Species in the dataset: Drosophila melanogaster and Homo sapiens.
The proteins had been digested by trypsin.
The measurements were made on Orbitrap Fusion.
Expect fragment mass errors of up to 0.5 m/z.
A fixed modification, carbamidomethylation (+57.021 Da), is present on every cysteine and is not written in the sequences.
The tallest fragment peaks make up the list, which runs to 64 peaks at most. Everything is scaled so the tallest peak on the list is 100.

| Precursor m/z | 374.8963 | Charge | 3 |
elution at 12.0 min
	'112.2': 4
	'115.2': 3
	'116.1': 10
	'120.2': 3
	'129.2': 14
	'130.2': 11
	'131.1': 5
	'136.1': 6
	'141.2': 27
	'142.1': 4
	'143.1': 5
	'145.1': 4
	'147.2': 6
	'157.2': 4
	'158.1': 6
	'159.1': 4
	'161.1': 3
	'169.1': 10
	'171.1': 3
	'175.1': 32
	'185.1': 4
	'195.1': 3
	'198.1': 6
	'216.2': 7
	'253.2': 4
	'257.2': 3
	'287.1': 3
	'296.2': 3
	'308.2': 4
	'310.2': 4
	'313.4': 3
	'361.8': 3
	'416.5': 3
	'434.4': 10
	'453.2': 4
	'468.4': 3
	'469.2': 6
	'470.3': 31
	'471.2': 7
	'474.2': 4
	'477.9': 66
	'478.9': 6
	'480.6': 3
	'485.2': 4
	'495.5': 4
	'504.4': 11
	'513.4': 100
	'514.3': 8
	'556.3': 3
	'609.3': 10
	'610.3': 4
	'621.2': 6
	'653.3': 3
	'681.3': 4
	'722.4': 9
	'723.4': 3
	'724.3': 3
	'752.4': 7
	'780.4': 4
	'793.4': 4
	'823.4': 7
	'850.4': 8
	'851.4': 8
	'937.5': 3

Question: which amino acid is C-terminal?
Arginine (R)

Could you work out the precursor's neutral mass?
Applying (m/z − 1.00728) × 3 yields 1121.667 Da.

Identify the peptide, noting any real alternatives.
ALRTAPIQPR (98%)

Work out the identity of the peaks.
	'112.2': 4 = ?
	'115.2': 3 = ?
	'116.1': 10 = ?
	'120.2': 3 = ?
	'129.2': 14 = ?
	'130.2': 11 = ?
	'131.1': 5 = ?
	'136.1': 6 = ?
	'141.2': 27 = ?
	'142.1': 4 = ?
	'143.1': 5 = ?
	'145.1': 4 = ?
	'147.2': 6 = ?
	'157.2': 4 = ?
	'158.1': 6 = ?
	'159.1': 4 = ?
	'161.1': 3 = ?
	'169.1': 10 = ?
	'171.1': 3 = ?
	'175.1': 32 = y1
	'185.1': 4 = b2
	'195.1': 3 = ?
	'198.1': 6 = ?
	'216.2': 7 = ?
	'253.2': 4 = ?
	'257.2': 3 = ?
	'287.1': 3 = ?
	'296.2': 3 = ?
	'308.2': 4 = ?
	'310.2': 4 = ?
	'313.4': 3 = ?
	'361.8': 3 = ?
	'416.5': 3 = ?
	'434.4': 10 = ?
	'453.2': 4 = ?
	'468.4': 3 = ?
	'469.2': 6 = ?
	'470.3': 31 = ?
	'471.2': 7 = ?
	'474.2': 4 = ?
	'477.9': 66 = ?
	'478.9': 6 = ?
	'480.6': 3 = ?
	'485.2': 4 = ?
	'495.5': 4 = ?
	'504.4': 11 = ?
	'513.4': 100 = y4 or b5
	'514.3': 8 = ?
	'556.3': 3 = ?
	'609.3': 10 = ?
	'610.3': 4 = ?
	'621.2': 6 = ?
	'653.3': 3 = ?
	'681.3': 4 = y6
	'722.4': 9 = ?
	'723.4': 3 = ?
	'724.3': 3 = ?
	'752.4': 7 = ?
	'780.4': 4 = ?
	'793.4': 4 = ?
	'823.4': 7 = ?
	'850.4': 8 = ?
	'851.4': 8 = ?
	'937.5': 3 = ?

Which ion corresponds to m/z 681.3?
m/z 681.3: y6, the last 6 residues (APIQPR), charge 1+.